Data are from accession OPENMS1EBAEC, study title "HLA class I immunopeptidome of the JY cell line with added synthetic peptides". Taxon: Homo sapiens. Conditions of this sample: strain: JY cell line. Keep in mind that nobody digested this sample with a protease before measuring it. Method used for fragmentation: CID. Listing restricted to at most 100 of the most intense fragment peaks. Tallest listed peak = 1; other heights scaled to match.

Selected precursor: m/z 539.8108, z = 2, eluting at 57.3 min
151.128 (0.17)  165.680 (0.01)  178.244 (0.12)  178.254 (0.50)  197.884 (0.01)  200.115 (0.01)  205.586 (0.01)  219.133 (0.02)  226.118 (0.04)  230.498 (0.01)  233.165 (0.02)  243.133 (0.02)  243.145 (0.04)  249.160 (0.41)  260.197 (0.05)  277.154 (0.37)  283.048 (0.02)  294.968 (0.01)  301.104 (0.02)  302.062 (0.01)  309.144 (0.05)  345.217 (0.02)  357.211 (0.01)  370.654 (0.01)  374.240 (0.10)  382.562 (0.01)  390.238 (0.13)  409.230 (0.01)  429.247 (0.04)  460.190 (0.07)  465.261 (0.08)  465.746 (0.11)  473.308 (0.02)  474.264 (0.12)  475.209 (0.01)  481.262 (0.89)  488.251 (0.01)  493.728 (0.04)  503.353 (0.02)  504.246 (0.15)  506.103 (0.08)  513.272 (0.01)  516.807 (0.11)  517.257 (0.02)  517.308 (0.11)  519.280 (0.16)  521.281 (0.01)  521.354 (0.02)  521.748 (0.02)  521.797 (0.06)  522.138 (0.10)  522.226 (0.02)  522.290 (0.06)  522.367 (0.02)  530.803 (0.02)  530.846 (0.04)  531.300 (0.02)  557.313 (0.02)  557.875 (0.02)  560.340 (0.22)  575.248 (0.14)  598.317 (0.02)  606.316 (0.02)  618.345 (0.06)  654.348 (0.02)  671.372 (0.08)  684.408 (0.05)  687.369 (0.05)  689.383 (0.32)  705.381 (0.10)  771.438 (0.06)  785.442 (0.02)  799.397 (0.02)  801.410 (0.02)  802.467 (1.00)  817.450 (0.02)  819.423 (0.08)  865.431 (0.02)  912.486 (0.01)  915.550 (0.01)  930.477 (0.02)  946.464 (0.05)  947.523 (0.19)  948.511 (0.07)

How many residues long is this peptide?
9 residues.

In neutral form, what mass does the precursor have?
Taking the proton mass 1.00728 off the m/z and then multiplying by 2 gives 1077.607 Da.

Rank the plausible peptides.
YLLESVNKL (0.99)

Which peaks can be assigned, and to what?
int. LE at 243.13, int. NK at 243.15, a_2 at 249.16, y_2 at 260.20, b_2 at 277.15, y_3-NH3 at 357.21, y_3 at 374.24, b_3 at 390.24, int. SVNK at 429.25, b_8-H2O++ at 465.26, b_8-NH3++ at 465.75, y_4 at 473.31, b_8++ at 474.26, b_4 at 519.28, prec-H2O++ at 530.80, prec-NH3++ at 531.30, y_5 at 560.34, b_5 at 606.32, y_6-H2O at 671.37, b_6-H2O at 687.37, y_6 at 689.38, b_6 at 705.38, y_7-NH3 at 785.44, b_7-H2O at 801.41, y_7 at 802.47, b_7 at 819.42, y_8 at 915.55, b_8 at 947.52

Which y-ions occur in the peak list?
y2, y3, y4, y5, y6, y7 and y8.

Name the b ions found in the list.
b2, b3, b4, b5, b6, b7 and b8.

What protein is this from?
Plasminogen activator inhibitor 2 (SERPINB2, P05120), residues 121 to 129.